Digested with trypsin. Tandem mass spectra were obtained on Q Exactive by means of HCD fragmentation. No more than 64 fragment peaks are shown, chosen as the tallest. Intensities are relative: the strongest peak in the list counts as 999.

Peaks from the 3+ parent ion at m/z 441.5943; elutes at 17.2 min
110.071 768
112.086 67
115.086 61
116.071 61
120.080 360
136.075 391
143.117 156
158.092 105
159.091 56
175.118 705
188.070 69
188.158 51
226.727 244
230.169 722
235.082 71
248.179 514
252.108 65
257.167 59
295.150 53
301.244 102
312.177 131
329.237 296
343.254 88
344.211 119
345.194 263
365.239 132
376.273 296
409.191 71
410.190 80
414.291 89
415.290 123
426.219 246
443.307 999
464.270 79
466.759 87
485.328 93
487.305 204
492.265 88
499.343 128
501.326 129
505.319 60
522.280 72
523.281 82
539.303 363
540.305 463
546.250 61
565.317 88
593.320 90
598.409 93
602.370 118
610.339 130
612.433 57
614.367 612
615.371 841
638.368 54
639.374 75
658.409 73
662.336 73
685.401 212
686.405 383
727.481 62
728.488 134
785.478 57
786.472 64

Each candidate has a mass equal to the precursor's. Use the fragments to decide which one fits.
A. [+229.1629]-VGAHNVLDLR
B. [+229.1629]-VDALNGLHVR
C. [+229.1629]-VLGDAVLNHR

[+229.1629]-VLGDAVLNHR, listed as C. Looking at matched b and y ions, we get 3 for A, 2 for B and 9 for C.

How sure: 99%
Identified fragments: 175.118 = y1 +R, 312.177 = y2 +H, 426.219 = y3 +N, 539.303 = y4 +L, 638.368 = y5 +V, 329.237 = b1 +[+229.1629]-V, 499.343 = b3 +LG, 614.367 = b4 +D, 685.401 = b5 +A, 158.092 = y1-NH3, 295.150 = y2-NH3, 409.191 = y3-NH3, 522.280 = y4-NH3, 301.244 = a1, 110.071 = immonium H, 112.086 = immonium R-NH3, 230.169 = intact tag